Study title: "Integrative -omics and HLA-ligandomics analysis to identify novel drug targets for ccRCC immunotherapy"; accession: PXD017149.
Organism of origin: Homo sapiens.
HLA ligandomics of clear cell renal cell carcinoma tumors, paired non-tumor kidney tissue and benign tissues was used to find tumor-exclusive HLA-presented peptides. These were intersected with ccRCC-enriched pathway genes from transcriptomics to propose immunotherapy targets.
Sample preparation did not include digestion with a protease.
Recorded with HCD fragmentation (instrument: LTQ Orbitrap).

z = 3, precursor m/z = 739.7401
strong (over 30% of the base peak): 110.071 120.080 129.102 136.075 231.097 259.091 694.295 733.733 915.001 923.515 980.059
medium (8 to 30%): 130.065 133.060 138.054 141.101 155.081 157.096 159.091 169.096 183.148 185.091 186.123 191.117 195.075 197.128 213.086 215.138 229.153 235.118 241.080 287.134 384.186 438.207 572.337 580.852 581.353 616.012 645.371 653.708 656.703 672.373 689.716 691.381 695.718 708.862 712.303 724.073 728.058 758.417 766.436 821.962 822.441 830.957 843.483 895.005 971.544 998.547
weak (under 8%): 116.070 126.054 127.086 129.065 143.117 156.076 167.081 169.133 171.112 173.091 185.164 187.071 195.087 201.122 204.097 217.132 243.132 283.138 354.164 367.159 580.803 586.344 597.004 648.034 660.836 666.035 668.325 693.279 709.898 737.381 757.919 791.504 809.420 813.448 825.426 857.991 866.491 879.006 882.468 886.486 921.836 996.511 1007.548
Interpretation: EEIGKELEELRARLLPHAN
Match probability: 0.99
Other candidates: none in contention
Modified residues: none; Calculated monoisotopic mass: 2216.1913 Da; Error: +3.2 ppm; Bond coverage: 11 of 18; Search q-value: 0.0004; From protein: Apolipoprotein A-IV (APOA4, P06727); Taxon: Homo sapiens; Residues whose order the peaks leave open: L10-L15, P16-H17
Peak identities:
* 133.060 = y1
* 204.097 = y2
* 438.207 = y4
* 580.852 = y10++
* 645.371 = y11++
* 709.898 = y12++
* 766.436 = y13++
* 830.957 = y14++
* 895.005 = y15++
* 923.515 = y16++
* 616.012 = y16+++
* 980.059 = y17++
* 653.708 = y17+++
* 259.091 = b2
* 1007.548 = b17++
* 187.071 = y2-NH3
* 572.337 = y10-NH3++
* 757.919 = y13-NH3++
* 822.441 = y14-NH3++
* 886.486 = y15-NH3++
* 915.001 = y16-NH3++
* 971.544 = y17-NH3++
* 241.080 = b2-H2O
* 354.164 = b3-H2O
* 668.325 = b6-H2O
* 998.547 = b17-H2O++
* 231.097 = a2
* 733.733 = precursor-H2O+++
* 143.117 = internal IG-CO
* 171.112 = internal IG
* 186.123 = internal GK
* 215.138 = internal EI-CO
* 235.118 = internal PH
* 243.132 = internal EI
* 110.071 = imm(H)
* 581.353 = y10++ 13C
* 758.417 = y13-NH3++ 13C